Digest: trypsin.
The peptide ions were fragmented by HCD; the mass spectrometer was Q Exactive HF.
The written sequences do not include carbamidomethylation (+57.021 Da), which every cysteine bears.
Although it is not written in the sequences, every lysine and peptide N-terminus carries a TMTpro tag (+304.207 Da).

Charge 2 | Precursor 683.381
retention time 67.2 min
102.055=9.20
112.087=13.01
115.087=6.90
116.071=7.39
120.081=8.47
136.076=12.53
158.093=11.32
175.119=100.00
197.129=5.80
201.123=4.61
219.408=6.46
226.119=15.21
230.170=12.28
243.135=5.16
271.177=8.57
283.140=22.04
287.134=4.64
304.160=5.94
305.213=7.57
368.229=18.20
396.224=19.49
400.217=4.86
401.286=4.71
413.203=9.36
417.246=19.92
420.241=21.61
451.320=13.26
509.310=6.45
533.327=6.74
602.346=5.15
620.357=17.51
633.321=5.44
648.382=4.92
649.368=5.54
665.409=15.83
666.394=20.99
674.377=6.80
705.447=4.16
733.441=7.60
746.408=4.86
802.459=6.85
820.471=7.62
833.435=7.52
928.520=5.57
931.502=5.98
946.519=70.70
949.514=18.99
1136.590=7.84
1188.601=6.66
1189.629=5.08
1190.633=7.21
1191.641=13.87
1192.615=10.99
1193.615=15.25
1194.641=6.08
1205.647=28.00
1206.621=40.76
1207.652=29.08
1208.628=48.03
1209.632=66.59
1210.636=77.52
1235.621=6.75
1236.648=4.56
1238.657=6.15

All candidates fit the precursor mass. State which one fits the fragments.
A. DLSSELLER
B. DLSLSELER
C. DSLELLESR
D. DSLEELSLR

It is B, DLSLSELER.

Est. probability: 0.99
Peak annotations:
102.06 E immonium
112.09 R-17 immonium
158.09 y1-17
175.12 y1
287.13 y2-17
304.16 y2
305.21 whole tag
400.22 y3-17
417.25 y3
420.24 b1
533.33 b2
602.35 b3-18
620.36 b3
633.32 y5
674.38 precursor-18^2
705.45 a4
733.44 b4
746.41 y6
802.46 b5-18
820.47 b5
833.44 y7
931.50 b6-18
946.52 y8
949.51 b6
1191.64 b8